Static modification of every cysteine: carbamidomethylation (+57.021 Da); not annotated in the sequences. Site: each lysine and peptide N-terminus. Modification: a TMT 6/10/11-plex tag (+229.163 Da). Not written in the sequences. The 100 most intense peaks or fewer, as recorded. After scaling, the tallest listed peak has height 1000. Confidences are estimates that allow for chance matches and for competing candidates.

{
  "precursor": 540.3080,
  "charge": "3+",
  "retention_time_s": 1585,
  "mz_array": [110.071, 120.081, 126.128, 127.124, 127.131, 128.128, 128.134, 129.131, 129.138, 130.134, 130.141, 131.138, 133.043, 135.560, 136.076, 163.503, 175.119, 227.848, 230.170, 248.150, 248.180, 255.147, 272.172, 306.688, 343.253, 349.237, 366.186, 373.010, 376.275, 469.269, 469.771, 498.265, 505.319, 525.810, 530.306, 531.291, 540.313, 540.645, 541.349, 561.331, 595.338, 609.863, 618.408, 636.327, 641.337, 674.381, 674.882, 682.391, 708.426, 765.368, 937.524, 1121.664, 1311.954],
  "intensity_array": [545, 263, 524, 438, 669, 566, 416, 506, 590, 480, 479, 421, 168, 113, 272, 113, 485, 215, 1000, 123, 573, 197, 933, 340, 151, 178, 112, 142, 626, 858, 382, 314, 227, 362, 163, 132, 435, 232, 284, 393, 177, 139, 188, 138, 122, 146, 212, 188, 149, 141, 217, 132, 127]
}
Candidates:
#1 RPELPDLAPEPR, almost certain, 99%
Elemental formula: C69[13C]4H120N19[15N]O21 | Theoretical neutral mass: 1617.9041 Da | Precursor error: -1.2 ppm | Bonds covered: 7 of 11 | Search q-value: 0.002 | Protein: Beta-1,4 N-acetylgalactosaminyltransferase 1 (B4GALNT1, Q00973) | Position in protein: 48-59 | Organism: Homo sapiens | Observed mass: 1617.902 Da
Annotated peaks:
mz,ion
230.170,intact tag
272.172,y2
469.269,b6^2
127.131,tag reporter
129.138,tag reporter
128.128,tag reporter
126.128,tag reporter
129.131,tag reporter
175.119,y1
130.134,tag reporter
130.141,tag reporter
127.124,tag reporter
540.313,precursor^3
131.138,tag reporter
128.134,tag reporter
561.331,b8^2
469.771,b6^2+i
525.810,b7^2
306.688,b3^2
498.265,y4
540.645,precursor^3+i
937.524,b6
674.882,b10^2+i
255.147,y2-17
682.391,y6
595.338,b3-17
708.426,b4-17
674.381,b10^2
609.863,b9^2
1121.664,b8

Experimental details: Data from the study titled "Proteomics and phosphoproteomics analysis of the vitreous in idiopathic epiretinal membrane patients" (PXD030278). In terms of species, the sample is from Homo sapiens. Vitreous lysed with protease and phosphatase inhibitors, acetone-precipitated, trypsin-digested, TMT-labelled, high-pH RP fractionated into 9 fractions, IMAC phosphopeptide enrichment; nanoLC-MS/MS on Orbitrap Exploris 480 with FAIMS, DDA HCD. Conditions of this sample: material: vitreous humor. Enzymatic digestion was performed using trypsin. The spectra come from Orbitrap Exploris 480, and fragmentation was by HCD.